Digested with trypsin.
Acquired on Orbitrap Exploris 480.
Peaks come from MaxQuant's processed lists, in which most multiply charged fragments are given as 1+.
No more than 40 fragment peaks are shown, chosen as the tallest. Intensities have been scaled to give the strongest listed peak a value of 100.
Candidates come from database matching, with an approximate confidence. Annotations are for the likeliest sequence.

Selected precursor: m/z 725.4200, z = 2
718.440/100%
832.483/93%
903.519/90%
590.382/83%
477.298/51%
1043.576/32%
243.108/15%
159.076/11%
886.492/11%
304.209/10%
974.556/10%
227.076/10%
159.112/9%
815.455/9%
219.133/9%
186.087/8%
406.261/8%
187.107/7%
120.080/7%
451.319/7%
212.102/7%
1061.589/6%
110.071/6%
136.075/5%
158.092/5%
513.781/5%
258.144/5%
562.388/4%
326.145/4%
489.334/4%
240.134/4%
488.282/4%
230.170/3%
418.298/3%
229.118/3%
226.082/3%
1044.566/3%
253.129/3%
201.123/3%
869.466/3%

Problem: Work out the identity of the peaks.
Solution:
* 219.133 = y2 +SL
* 1044.566 = y11
* 406.261 = b1 +[TMTpro]-T
* 477.298 = b2 +A
* 590.382 = b3 +L
* 718.440 = b4 +Q
* 832.483 = b5 +N
* 903.519 = b6 +A
* 974.556 = b7 +A
* 1061.589 = b8 +S
* 201.123 = y2-H2O
* 815.455 = b5-NH3
* 886.492 = b6-NH3
* 1043.576 = b8-H2O
* 562.388 = a3
* 158.092 = int(NA-CO)
* 159.076 = int(AS)
* 159.112 = int(SV-CO)
* 186.087 = int(NA)
* 187.107 = int(SV)
* 240.134 = int(ASV-H2O)
* 243.108 = int(QN)
* 258.144 = int(ASV)

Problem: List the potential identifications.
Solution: [TMTpro]-TALQNAASVASL
Chance of being right: 90%

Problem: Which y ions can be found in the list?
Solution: y2 and y11.

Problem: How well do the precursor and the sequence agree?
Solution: Calc. m/z 725.4153, error +6.5 ppm.

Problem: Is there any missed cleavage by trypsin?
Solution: None present.

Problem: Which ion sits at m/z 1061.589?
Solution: Ion b8 is the peak at m/z 1061.589: the first 8 residues (TALQNAAS), charge 1+.